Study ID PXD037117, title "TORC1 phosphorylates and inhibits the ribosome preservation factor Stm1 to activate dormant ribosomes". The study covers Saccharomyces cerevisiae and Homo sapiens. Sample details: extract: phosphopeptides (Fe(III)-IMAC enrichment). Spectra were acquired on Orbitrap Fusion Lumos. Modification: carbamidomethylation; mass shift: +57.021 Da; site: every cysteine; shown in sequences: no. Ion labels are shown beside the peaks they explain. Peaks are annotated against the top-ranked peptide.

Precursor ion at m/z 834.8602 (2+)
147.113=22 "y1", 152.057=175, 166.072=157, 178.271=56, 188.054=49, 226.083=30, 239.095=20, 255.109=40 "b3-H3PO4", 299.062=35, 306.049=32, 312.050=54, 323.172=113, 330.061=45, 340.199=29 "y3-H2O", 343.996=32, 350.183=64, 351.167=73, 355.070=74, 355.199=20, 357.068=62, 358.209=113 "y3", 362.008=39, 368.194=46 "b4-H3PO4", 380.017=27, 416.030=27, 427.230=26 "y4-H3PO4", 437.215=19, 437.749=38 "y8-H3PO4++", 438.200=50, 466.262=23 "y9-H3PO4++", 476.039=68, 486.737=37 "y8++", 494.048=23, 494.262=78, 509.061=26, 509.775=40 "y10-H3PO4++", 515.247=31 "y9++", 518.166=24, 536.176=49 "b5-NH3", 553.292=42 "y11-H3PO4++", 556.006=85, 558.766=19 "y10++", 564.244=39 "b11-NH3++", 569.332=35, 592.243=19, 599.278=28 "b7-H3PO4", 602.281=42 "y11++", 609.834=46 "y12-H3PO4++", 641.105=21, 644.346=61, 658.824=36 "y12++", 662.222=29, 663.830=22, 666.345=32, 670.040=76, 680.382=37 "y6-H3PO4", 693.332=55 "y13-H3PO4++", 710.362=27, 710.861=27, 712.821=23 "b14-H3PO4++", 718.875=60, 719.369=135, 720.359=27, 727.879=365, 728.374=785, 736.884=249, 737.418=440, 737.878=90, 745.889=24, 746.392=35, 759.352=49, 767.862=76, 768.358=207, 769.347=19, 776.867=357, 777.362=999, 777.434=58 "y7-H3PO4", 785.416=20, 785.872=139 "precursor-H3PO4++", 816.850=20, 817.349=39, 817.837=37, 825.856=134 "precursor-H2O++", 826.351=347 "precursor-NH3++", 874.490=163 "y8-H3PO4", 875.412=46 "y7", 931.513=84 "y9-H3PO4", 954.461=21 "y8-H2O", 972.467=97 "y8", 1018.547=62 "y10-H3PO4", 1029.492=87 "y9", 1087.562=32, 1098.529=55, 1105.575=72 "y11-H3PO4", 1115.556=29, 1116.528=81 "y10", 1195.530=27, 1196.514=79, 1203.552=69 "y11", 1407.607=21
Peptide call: QGS(ph)ISSGPPPRS(ph)PNK (99%)
Mods: phosphorylation on S3 and phosphorylation on S12
Precursor error: -0.7 ppm
Measured neutral mass: 1667.706 Da
Residues the ladder does not order: Q1-S3, P9-S12, P13-N14